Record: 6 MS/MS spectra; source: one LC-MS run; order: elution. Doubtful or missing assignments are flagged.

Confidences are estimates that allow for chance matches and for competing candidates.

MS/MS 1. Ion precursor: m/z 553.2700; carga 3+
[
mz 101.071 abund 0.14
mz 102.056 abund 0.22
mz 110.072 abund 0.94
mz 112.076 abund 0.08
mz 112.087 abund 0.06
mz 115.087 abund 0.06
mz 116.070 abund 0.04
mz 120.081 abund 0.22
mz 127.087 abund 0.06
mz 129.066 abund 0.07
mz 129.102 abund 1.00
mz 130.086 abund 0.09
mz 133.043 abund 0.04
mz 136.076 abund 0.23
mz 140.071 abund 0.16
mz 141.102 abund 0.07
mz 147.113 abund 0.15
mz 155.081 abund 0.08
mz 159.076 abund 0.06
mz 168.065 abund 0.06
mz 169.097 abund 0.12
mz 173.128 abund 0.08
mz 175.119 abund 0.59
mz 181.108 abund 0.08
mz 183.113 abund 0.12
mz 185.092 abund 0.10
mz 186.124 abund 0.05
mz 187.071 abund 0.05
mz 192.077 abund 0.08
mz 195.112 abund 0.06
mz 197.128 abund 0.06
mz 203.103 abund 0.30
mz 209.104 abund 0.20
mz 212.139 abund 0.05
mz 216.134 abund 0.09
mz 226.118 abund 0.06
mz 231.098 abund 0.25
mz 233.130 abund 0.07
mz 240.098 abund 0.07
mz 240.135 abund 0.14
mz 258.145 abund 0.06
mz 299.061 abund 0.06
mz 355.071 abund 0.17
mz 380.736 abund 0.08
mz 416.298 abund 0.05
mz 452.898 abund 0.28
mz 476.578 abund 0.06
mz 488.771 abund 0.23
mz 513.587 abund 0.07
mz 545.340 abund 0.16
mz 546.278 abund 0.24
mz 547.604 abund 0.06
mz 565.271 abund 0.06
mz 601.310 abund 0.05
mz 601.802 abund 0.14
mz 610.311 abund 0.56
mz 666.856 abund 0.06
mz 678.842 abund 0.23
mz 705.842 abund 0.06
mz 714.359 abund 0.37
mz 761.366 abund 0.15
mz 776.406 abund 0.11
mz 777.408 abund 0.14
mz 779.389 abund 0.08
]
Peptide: TEAHQDVVGRFNER (prob. 90%)
Precursor error: -5.2 ppm | Order not shown by the fragments: T1-E2, V7-R10, F11-E13
Matched peaks:
[
mz 101.071 abund 0.14 [imm. Q]
mz 102.056 abund 0.22 [imm. E]
mz 110.072 abund 0.94 [imm. H]
mz 112.076 abund 0.08 [n/a]
mz 112.087 abund 0.06 [imm. R-NH3]
mz 115.087 abund 0.06 [n/a]
mz 116.070 abund 0.04 [n/a]
mz 120.081 abund 0.22 [imm. F]
mz 127.087 abund 0.06 [n/a]
mz 129.066 abund 0.07 [n/a]
mz 129.102 abund 1.00 [n/a]
mz 130.086 abund 0.09 [n/a]
mz 133.043 abund 0.04 [n/a]
mz 136.076 abund 0.23 [n/a]
mz 140.071 abund 0.16 [n/a]
mz 141.102 abund 0.07 [n/a]
mz 147.113 abund 0.15 [n/a]
mz 155.081 abund 0.08 [n/a]
mz 159.076 abund 0.06 [n/a]
mz 168.065 abund 0.06 [n/a]
mz 169.097 abund 0.12 [n/a]
mz 173.128 abund 0.08 [n/a]
mz 175.119 abund 0.59 [y(1)]
mz 181.108 abund 0.08 [int(AH-CO)]
mz 183.113 abund 0.12 [n/a]
mz 185.092 abund 0.10 [n/a]
mz 186.124 abund 0.05 [n/a]
mz 187.071 abund 0.05 [n/a]
mz 192.077 abund 0.08 [n/a]
mz 195.112 abund 0.06 [n/a]
mz 197.128 abund 0.06 [n/a]
mz 203.103 abund 0.30 [a(2)]
mz 209.104 abund 0.20 [int(AH)]
mz 212.139 abund 0.05 [n/a]
mz 216.134 abund 0.09 [n/a]
mz 226.118 abund 0.06 [n/a]
mz 231.098 abund 0.25 [b(2)]
mz 233.130 abund 0.07 [n/a]
mz 240.098 abund 0.07 [n/a]
mz 240.135 abund 0.14 [n/a]
mz 258.145 abund 0.06 [n/a]
mz 299.061 abund 0.06 [n/a]
mz 355.071 abund 0.17 [n/a]
mz 380.736 abund 0.08 [n/a]
mz 416.298 abund 0.05 [n/a]
mz 452.898 abund 0.28 [y(11)+++]
mz 476.578 abund 0.06 [y(12)+++]
mz 488.771 abund 0.23 [y(8)++]
mz 513.587 abund 0.07 [n/a]
mz 545.340 abund 0.16 [n/a]
mz 546.278 abund 0.24 [y(9)++]
mz 547.604 abund 0.06 [p-NH3+++]
mz 565.271 abund 0.06 [y(4)]
mz 601.310 abund 0.05 [y(10)-H2O++]
mz 601.802 abund 0.14 [y(10)-NH3++]
mz 610.311 abund 0.56 [y(10)++]
mz 666.856 abund 0.06 [n/a]
mz 678.842 abund 0.23 [y(11)++]
mz 705.842 abund 0.06 [y(12)-NH3++]
mz 714.359 abund 0.37 [y(12)++]
mz 761.366 abund 0.15 [y(6)-NH3]
mz 776.406 abund 0.11 [n/a]
mz 777.408 abund 0.14 [n/a]
mz 779.389 abund 0.08 [n/a]
]

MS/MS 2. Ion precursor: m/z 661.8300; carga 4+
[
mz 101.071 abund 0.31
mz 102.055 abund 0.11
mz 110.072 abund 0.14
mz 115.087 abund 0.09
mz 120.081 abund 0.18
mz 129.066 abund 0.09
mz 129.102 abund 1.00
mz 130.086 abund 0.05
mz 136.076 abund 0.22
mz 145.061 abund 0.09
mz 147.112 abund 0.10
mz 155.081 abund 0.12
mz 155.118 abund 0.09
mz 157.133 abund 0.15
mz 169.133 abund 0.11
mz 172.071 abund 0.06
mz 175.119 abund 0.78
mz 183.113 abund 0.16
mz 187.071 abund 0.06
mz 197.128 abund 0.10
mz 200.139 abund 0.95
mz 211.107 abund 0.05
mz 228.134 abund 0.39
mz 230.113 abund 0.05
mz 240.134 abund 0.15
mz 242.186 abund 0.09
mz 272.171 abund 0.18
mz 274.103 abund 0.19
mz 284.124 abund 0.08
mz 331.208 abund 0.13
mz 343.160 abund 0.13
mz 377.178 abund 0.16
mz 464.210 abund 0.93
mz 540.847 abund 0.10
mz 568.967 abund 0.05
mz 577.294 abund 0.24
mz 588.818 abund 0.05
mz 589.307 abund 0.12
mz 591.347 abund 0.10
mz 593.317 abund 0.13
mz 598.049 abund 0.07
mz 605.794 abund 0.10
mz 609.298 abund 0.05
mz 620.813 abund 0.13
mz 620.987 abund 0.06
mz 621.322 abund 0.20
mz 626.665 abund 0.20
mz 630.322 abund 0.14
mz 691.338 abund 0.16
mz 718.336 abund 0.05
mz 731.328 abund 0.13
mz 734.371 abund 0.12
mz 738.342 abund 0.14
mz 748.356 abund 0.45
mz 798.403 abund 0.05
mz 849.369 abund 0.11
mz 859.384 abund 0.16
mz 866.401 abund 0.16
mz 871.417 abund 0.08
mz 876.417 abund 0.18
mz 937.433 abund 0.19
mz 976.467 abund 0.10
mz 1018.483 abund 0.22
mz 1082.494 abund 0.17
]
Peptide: NIDPVKNKEINSDQATQGNISSDR selected as M+1 (prob. 90%)
Order not shown by the fragments: N1-I2, P4-D13, A15-T16, S22-D23
Matched peaks:
[
mz 101.071 abund 0.31 [imm. Q]
mz 102.055 abund 0.11 [imm. E]
mz 110.072 abund 0.14 [n/a]
mz 115.087 abund 0.09 [n/a]
mz 120.081 abund 0.18 [n/a]
mz 129.066 abund 0.09 [n/a]
mz 129.102 abund 1.00 [n/a]
mz 130.086 abund 0.05 [n/a]
mz 136.076 abund 0.22 [n/a]
mz 145.061 abund 0.09 [n/a]
mz 147.112 abund 0.10 [n/a]
mz 155.081 abund 0.12 [n/a]
mz 155.118 abund 0.09 [n/a]
mz 157.133 abund 0.15 [n/a]
mz 169.133 abund 0.11 [int(PV-CO)]
mz 172.071 abund 0.06 [int(GN)]
mz 175.119 abund 0.78 [y(1)]
mz 183.113 abund 0.16 [n/a]
mz 187.071 abund 0.06 [n/a]
mz 197.128 abund 0.10 [int(PV)]
mz 200.139 abund 0.95 [a(2)]
mz 211.107 abund 0.05 [b(2)-NH3]
mz 228.134 abund 0.39 [b(2)]
mz 230.113 abund 0.05 [int(TQ)]
mz 240.134 abund 0.15 [n/a]
mz 242.186 abund 0.09 [n/a]
mz 272.171 abund 0.18 [n/a]
mz 274.103 abund 0.19 [n/a]
mz 284.124 abund 0.08 [n/a]
mz 331.208 abund 0.13 [n/a]
mz 343.160 abund 0.13 [b(3)]
mz 377.178 abund 0.16 [y(3)]
mz 464.210 abund 0.93 [y(4)]
mz 540.847 abund 0.10 [n/a]
mz 568.967 abund 0.05 [n/a]
mz 577.294 abund 0.24 [y(5)]
mz 588.818 abund 0.05 [n/a]
mz 589.307 abund 0.12 [n/a]
mz 591.347 abund 0.10 [n/a]
mz 593.317 abund 0.13 [n/a]
mz 598.049 abund 0.07 [n/a]
mz 605.794 abund 0.10 [n/a]
mz 609.298 abund 0.05 [n/a]
mz 620.813 abund 0.13 [n/a]
mz 620.987 abund 0.06 [n/a]
mz 621.322 abund 0.20 [n/a]
mz 626.665 abund 0.20 [n/a]
mz 630.322 abund 0.14 [n/a]
mz 691.338 abund 0.16 [y(6)]
mz 718.336 abund 0.05 [n/a]
mz 731.328 abund 0.13 [y(7)-NH3]
mz 734.371 abund 0.12 [b(13)++]
mz 738.342 abund 0.14 [n/a]
mz 748.356 abund 0.45 [y(7)]
mz 798.403 abund 0.05 [b(14)++]
mz 849.369 abund 0.11 [n/a]
mz 859.384 abund 0.16 [y(8)-NH3]
mz 866.401 abund 0.16 [n/a]
mz 871.417 abund 0.08 [n/a]
mz 876.417 abund 0.18 [y(8)]
mz 937.433 abund 0.19 [n/a]
mz 976.467 abund 0.10 [n/a]
mz 1018.483 abund 0.22 [n/a]
mz 1082.494 abund 0.17 [n/a]
]

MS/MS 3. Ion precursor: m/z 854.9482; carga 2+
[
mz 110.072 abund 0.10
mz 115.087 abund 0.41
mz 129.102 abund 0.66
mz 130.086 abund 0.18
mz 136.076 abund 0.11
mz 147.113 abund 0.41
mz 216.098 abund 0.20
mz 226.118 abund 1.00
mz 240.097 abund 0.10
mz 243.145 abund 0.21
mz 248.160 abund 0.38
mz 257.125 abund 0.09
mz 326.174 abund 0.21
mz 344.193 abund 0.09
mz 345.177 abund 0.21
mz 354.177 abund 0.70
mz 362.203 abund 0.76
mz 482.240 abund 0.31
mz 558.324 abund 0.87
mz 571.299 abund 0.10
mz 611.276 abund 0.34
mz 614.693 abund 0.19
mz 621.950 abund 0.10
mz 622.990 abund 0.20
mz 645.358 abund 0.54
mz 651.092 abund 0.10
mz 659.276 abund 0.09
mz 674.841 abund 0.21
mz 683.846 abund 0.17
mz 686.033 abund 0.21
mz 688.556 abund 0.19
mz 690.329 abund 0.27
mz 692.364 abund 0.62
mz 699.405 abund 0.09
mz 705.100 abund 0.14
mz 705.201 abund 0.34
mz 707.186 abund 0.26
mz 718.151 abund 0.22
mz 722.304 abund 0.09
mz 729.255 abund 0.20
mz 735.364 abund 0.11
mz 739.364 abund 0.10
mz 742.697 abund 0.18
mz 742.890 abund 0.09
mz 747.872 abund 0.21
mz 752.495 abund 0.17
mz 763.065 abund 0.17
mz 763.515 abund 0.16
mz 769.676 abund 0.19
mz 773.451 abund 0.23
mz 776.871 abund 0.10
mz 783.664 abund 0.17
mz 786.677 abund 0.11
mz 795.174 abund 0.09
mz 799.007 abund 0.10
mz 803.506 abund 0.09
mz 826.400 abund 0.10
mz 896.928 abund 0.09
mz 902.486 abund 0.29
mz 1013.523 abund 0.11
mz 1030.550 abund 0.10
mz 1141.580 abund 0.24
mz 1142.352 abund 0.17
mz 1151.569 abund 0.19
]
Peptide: [-17.0265]-QITPQQQEKSPVNTK (prob. 99%)
Precursor error: +1.6 ppm | Order not shown by the fragments: Q1-I2, P4-Q6, P11-V12
Matched peaks:
[
mz 110.072 abund 0.10 [n/a]
mz 115.087 abund 0.41 [n/a]
mz 129.102 abund 0.66 [y(1)-H2O]
mz 130.086 abund 0.18 [y(1)-NH3]
mz 136.076 abund 0.11 [n/a]
mz 147.113 abund 0.41 [y(1)]
mz 216.098 abund 0.20 [n/a]
mz 226.118 abund 1.00 [n/a]
mz 240.097 abund 0.10 [n/a]
mz 243.145 abund 0.21 [n/a]
mz 248.160 abund 0.38 [y(2)]
mz 257.125 abund 0.09 [n/a]
mz 326.174 abund 0.21 [b(3)]
mz 344.193 abund 0.09 [y(3)-H2O]
mz 345.177 abund 0.21 [y(3)-NH3]
mz 354.177 abund 0.70 [int(PQQ)]
mz 362.203 abund 0.76 [y(3)]
mz 482.240 abund 0.31 [n/a]
mz 558.324 abund 0.87 [y(5)]
mz 571.299 abund 0.10 [y(10)-NH3++]
mz 611.276 abund 0.34 [int(PQQQE)]
mz 614.693 abund 0.19 [n/a]
mz 621.950 abund 0.10 [n/a]
mz 622.990 abund 0.20 [n/a]
mz 645.358 abund 0.54 [y(6)]
mz 651.092 abund 0.10 [n/a]
mz 659.276 abund 0.09 [n/a]
mz 674.841 abund 0.21 [n/a]
mz 683.846 abund 0.17 [y(12)-NH3++]
mz 686.033 abund 0.21 [n/a]
mz 688.556 abund 0.19 [n/a]
mz 690.329 abund 0.27 [n/a]
mz 692.364 abund 0.62 [y(12)++]
mz 699.405 abund 0.09 [n/a]
mz 705.100 abund 0.14 [n/a]
mz 705.201 abund 0.34 [n/a]
mz 707.186 abund 0.26 [n/a]
mz 718.151 abund 0.22 [n/a]
mz 722.304 abund 0.09 [n/a]
mz 729.255 abund 0.20 [n/a]
mz 735.364 abund 0.11 [n/a]
mz 739.364 abund 0.10 [n/a]
mz 742.697 abund 0.18 [n/a]
mz 742.890 abund 0.09 [y(13)++]
mz 747.872 abund 0.21 [n/a]
mz 752.495 abund 0.17 [n/a]
mz 763.065 abund 0.17 [n/a]
mz 763.515 abund 0.16 [n/a]
mz 769.676 abund 0.19 [n/a]
mz 773.451 abund 0.23 [y(7)]
mz 776.871 abund 0.10 [n/a]
mz 783.664 abund 0.17 [n/a]
mz 786.677 abund 0.11 [n/a]
mz 795.174 abund 0.09 [n/a]
mz 799.007 abund 0.10 [n/a]
mz 803.506 abund 0.09 [n/a]
mz 826.400 abund 0.10 [n/a]
mz 896.928 abund 0.09 [n/a]
mz 902.486 abund 0.29 [y(8)]
mz 1013.523 abund 0.11 [y(9)-NH3]
mz 1030.550 abund 0.10 [y(9)]
mz 1141.580 abund 0.24 [y(10)-NH3]
mz 1142.352 abund 0.17 [n/a]
mz 1151.569 abund 0.19 [b(10)]
]

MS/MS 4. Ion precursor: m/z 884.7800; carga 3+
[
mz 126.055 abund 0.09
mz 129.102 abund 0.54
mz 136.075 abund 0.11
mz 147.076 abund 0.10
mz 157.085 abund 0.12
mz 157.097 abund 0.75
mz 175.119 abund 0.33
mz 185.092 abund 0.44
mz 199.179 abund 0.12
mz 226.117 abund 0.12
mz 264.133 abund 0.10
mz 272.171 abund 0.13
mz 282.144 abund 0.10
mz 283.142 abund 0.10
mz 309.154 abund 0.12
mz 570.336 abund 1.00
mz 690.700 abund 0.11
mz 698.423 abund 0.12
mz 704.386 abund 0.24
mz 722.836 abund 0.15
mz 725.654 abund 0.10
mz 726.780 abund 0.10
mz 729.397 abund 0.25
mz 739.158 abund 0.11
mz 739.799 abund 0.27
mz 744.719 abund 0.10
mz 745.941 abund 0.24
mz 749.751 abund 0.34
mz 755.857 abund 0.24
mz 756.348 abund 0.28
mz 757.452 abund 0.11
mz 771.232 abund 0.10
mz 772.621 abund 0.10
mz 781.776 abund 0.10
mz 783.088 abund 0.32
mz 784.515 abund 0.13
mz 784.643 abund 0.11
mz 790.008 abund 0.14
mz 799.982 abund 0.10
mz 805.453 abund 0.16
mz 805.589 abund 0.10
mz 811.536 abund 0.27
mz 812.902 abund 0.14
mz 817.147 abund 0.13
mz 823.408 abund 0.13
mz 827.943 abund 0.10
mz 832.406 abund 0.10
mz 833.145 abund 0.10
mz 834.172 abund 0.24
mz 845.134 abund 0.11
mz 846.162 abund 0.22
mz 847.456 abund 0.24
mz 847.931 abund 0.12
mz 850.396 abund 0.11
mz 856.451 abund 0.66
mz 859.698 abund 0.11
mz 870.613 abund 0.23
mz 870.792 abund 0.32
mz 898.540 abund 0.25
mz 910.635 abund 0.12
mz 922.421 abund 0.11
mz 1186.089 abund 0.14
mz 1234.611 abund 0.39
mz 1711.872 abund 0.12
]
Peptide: SPPPQTSSSAPPNTSSTESLKPLANR selected as M+1 (prob. 70%) or SPPPQ[+0.9840]TSSSAPPNTSSTESLKPLANR (prob. 15%)
Matched peaks (best match):
[
mz 126.055 abund 0.09 [n/a]
mz 129.102 abund 0.54 [n/a]
mz 136.075 abund 0.11 [n/a]
mz 147.076 abund 0.10 [n/a]
mz 157.085 abund 0.12 [n/a]
mz 157.097 abund 0.75 [a(2)]
mz 175.119 abund 0.33 [y(1)]
mz 185.092 abund 0.44 [b(2)]
mz 199.179 abund 0.12 [n/a]
mz 226.117 abund 0.12 [n/a]
mz 264.133 abund 0.10 [b(3)-H2O]
mz 272.171 abund 0.13 [n/a]
mz 282.144 abund 0.10 [b(3)]
mz 283.142 abund 0.10 [n/a]
mz 309.154 abund 0.12 [int(PPN)]
mz 570.336 abund 1.00 [y(5)]
mz 690.700 abund 0.11 [n/a]
mz 698.423 abund 0.12 [y(6)]
mz 704.386 abund 0.24 [n/a]
mz 722.836 abund 0.15 [n/a]
mz 725.654 abund 0.10 [n/a]
mz 726.780 abund 0.10 [n/a]
mz 729.397 abund 0.25 [n/a]
mz 739.158 abund 0.11 [n/a]
mz 739.799 abund 0.27 [n/a]
mz 744.719 abund 0.10 [n/a]
mz 745.941 abund 0.24 [n/a]
mz 749.751 abund 0.34 [n/a]
mz 755.857 abund 0.24 [n/a]
mz 756.348 abund 0.28 [n/a]
mz 757.452 abund 0.11 [n/a]
mz 771.232 abund 0.10 [n/a]
mz 772.621 abund 0.10 [n/a]
mz 781.776 abund 0.10 [n/a]
mz 783.088 abund 0.32 [n/a]
mz 784.515 abund 0.13 [n/a]
mz 784.643 abund 0.11 [n/a]
mz 790.008 abund 0.14 [n/a]
mz 799.982 abund 0.10 [n/a]
mz 805.453 abund 0.16 [n/a]
mz 805.589 abund 0.10 [n/a]
mz 811.536 abund 0.27 [n/a]
mz 812.902 abund 0.14 [n/a]
mz 817.147 abund 0.13 [n/a]
mz 823.408 abund 0.13 [n/a]
mz 827.943 abund 0.10 [n/a]
mz 832.406 abund 0.10 [n/a]
mz 833.145 abund 0.10 [n/a]
mz 834.172 abund 0.24 [n/a]
mz 845.134 abund 0.11 [n/a]
mz 846.162 abund 0.22 [n/a]
mz 847.456 abund 0.24 [y(16)-H2O++]
mz 847.931 abund 0.12 [y(16)-NH3++]
mz 850.396 abund 0.11 [n/a]
mz 856.451 abund 0.66 [y(16)++]
mz 859.698 abund 0.11 [n/a]
mz 870.613 abund 0.23 [n/a]
mz 870.792 abund 0.32 [n/a]
mz 898.540 abund 0.25 [y(8)]
mz 910.635 abund 0.12 [n/a]
mz 922.421 abund 0.11 [b(10)-H2O]
mz 1186.089 abund 0.14 [n/a]
mz 1234.611 abund 0.39 [n/a]
mz 1711.872 abund 0.12 [y(16)]
]

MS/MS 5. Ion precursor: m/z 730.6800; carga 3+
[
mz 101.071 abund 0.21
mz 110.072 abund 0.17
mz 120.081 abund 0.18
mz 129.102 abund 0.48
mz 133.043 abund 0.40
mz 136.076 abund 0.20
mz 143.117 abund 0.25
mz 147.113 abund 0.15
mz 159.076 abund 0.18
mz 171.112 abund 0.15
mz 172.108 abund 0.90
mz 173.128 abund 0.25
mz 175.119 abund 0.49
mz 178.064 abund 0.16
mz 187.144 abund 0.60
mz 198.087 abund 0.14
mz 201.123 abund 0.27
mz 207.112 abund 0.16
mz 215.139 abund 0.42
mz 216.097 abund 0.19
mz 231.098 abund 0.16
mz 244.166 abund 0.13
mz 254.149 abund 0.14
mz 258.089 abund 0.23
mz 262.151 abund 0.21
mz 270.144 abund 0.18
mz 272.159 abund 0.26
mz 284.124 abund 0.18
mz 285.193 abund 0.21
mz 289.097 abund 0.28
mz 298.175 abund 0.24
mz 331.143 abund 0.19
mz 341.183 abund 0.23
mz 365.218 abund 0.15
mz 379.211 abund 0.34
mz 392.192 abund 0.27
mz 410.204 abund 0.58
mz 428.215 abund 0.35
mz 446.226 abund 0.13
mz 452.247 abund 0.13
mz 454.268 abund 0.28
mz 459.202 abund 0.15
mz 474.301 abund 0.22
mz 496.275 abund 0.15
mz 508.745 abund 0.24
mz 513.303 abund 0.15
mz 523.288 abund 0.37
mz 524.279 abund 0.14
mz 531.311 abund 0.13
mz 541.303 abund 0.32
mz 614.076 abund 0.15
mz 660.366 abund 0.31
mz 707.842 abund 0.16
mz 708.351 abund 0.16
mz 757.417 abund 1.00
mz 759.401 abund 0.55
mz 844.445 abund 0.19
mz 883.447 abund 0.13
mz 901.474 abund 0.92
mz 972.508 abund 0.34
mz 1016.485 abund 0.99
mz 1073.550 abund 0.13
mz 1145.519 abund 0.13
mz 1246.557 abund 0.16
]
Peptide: VAC[+57.0215]QVNDNTNTAGSPGEVLSR selected as M+1 (prob. 85%)
Order not shown by the fragments: V1-A2, V5-N10, G16-E17, V18-L19
Matched peaks:
[
mz 101.071 abund 0.21 [imm. Q]
mz 110.072 abund 0.17 [n/a]
mz 120.081 abund 0.18 [n/a]
mz 129.102 abund 0.48 [n/a]
mz 133.043 abund 0.40 [imm. C(cam)]
mz 136.076 abund 0.20 [n/a]
mz 143.117 abund 0.25 [a(2)]
mz 147.113 abund 0.15 [n/a]
mz 159.076 abund 0.18 [n/a]
mz 171.112 abund 0.15 [b(2)]
mz 172.108 abund 0.90 [n/a]
mz 173.128 abund 0.25 [n/a]
mz 175.119 abund 0.49 [y(1)]
mz 178.064 abund 0.16 [n/a]
mz 187.144 abund 0.60 [n/a]
mz 198.087 abund 0.14 [int(AGS-H2O)]
mz 201.123 abund 0.27 [n/a]
mz 207.112 abund 0.16 [n/a]
mz 215.139 abund 0.42 [n/a]
mz 216.097 abund 0.19 [int(AGS)]
mz 231.098 abund 0.16 [n/a]
mz 244.166 abund 0.13 [n/a]
mz 254.149 abund 0.14 [n/a]
mz 258.089 abund 0.23 [n/a]
mz 262.151 abund 0.21 [y(2)]
mz 270.144 abund 0.18 [n/a]
mz 272.159 abund 0.26 [n/a]
mz 284.124 abund 0.18 [int(PGE)]
mz 285.193 abund 0.21 [n/a]
mz 289.097 abund 0.28 [n/a]
mz 298.175 abund 0.24 [n/a]
mz 331.143 abund 0.19 [b(3)]
mz 341.183 abund 0.23 [n/a]
mz 365.218 abund 0.15 [n/a]
mz 379.211 abund 0.34 [y(7)++]
mz 392.192 abund 0.27 [n/a]
mz 410.204 abund 0.58 [n/a]
mz 428.215 abund 0.35 [n/a]
mz 446.226 abund 0.13 [n/a]
mz 452.247 abund 0.13 [n/a]
mz 454.268 abund 0.28 [n/a]
mz 459.202 abund 0.15 [b(4)]
mz 474.301 abund 0.22 [y(4)]
mz 496.275 abund 0.15 [int(PGEVL)]
mz 508.745 abund 0.24 [n/a]
mz 513.303 abund 0.15 [n/a]
mz 523.288 abund 0.37 [n/a]
mz 524.279 abund 0.14 [n/a]
mz 531.311 abund 0.13 [n/a]
mz 541.303 abund 0.32 [n/a]
mz 614.076 abund 0.15 [n/a]
mz 660.366 abund 0.31 [y(6)]
mz 707.842 abund 0.16 [n/a]
mz 708.351 abund 0.16 [n/a]
mz 757.417 abund 1.00 [y(7)]
mz 759.401 abund 0.55 [n/a]
mz 844.445 abund 0.19 [y(8)]
mz 883.447 abund 0.13 [n/a]
mz 901.474 abund 0.92 [y(9)]
mz 972.508 abund 0.34 [y(10)]
mz 1016.485 abund 0.99 [n/a]
mz 1073.550 abund 0.13 [y(11)]
mz 1145.519 abund 0.13 [n/a]
mz 1246.557 abund 0.16 [n/a]
]

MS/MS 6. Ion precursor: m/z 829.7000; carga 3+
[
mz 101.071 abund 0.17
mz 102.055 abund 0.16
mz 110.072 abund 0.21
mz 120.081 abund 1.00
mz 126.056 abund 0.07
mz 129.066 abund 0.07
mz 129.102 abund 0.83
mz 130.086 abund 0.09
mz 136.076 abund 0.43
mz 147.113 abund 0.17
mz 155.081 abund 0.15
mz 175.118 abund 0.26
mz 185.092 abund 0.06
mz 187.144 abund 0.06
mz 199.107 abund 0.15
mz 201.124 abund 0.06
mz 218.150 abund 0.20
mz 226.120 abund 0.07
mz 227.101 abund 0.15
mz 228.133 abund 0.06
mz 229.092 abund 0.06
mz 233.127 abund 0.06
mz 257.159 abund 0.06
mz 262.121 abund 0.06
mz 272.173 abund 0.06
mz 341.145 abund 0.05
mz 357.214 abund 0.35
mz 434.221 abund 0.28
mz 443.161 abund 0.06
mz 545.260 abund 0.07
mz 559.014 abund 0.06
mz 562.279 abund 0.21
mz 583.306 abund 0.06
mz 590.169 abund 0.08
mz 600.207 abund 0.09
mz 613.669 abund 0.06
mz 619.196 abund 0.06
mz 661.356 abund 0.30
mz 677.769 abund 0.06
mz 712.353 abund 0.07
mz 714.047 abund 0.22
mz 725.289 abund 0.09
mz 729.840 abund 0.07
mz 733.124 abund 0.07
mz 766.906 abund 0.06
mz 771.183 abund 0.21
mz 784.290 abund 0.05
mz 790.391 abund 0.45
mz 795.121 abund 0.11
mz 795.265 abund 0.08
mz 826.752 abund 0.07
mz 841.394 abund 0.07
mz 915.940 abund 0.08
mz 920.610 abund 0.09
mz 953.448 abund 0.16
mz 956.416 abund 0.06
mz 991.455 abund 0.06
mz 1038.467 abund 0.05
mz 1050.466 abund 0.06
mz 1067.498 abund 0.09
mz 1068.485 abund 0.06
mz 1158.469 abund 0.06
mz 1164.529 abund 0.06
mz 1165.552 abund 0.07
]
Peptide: KLDPEEEDDSFNNYEVQSEAK selected as M+1 (prob. 90%)
Order not shown by the fragments: K1-D3, P4-E5, D9-S10, F11-N12, S18-E19
Matched peaks:
[
mz 101.071 abund 0.17 [imm. Q]
mz 102.055 abund 0.16 [imm. E]
mz 110.072 abund 0.21 [n/a]
mz 120.081 abund 1.00 [imm. F]
mz 126.056 abund 0.07 [n/a]
mz 129.066 abund 0.07 [n/a]
mz 129.102 abund 0.83 [y(1)-H2O]
mz 130.086 abund 0.09 [y(1)-NH3]
mz 136.076 abund 0.43 [imm. Y]
mz 147.113 abund 0.17 [y(1)]
mz 155.081 abund 0.15 [n/a]
mz 175.118 abund 0.26 [n/a]
mz 185.092 abund 0.06 [n/a]
mz 187.144 abund 0.06 [n/a]
mz 199.107 abund 0.15 [int(PE-CO)]
mz 201.124 abund 0.06 [y(2)-NH3]
mz 218.150 abund 0.20 [y(2)]
mz 226.120 abund 0.07 [n/a]
mz 227.101 abund 0.15 [int(PE)]
mz 228.133 abund 0.06 [int(VQ)]
mz 229.092 abund 0.06 [int(NN)]
mz 233.127 abund 0.06 [n/a]
mz 257.159 abund 0.06 [n/a]
mz 262.121 abund 0.06 [n/a]
mz 272.173 abund 0.06 [n/a]
mz 341.145 abund 0.05 [n/a]
mz 357.214 abund 0.35 [b(3)]
mz 434.221 abund 0.28 [y(4)]
mz 443.161 abund 0.06 [n/a]
mz 545.260 abund 0.07 [y(5)-NH3]
mz 559.014 abund 0.06 [n/a]
mz 562.279 abund 0.21 [y(5)]
mz 583.306 abund 0.06 [b(5)]
mz 590.169 abund 0.08 [n/a]
mz 600.207 abund 0.09 [n/a]
mz 613.669 abund 0.06 [n/a]
mz 619.196 abund 0.06 [n/a]
mz 661.356 abund 0.30 [y(6)]
mz 677.769 abund 0.06 [n/a]
mz 712.353 abund 0.07 [b(6)]
mz 714.047 abund 0.22 [n/a]
mz 725.289 abund 0.09 [n/a]
mz 729.840 abund 0.07 [n/a]
mz 733.124 abund 0.07 [n/a]
mz 766.906 abund 0.06 [n/a]
mz 771.183 abund 0.21 [n/a]
mz 784.290 abund 0.05 [n/a]
mz 790.391 abund 0.45 [y(7)]
mz 795.121 abund 0.11 [n/a]
mz 795.265 abund 0.08 [n/a]
mz 826.752 abund 0.07 [n/a]
mz 841.394 abund 0.07 [b(7)]
mz 915.940 abund 0.08 [n/a]
mz 920.610 abund 0.09 [n/a]
mz 953.448 abund 0.16 [y(8)]
mz 956.416 abund 0.06 [b(8)]
mz 991.455 abund 0.06 [n/a]
mz 1038.467 abund 0.05 [n/a]
mz 1050.466 abund 0.06 [y(9)-NH3]
mz 1067.498 abund 0.09 [y(9)]
mz 1068.485 abund 0.06 [n/a]
mz 1158.469 abund 0.06 [b(10)]
mz 1164.529 abund 0.06 [y(10)-NH3]
mz 1165.552 abund 0.07 [n/a]
]

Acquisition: Organism: Homo sapiens. Proteolysis: trypsin. Fragment ions were generated by HCD.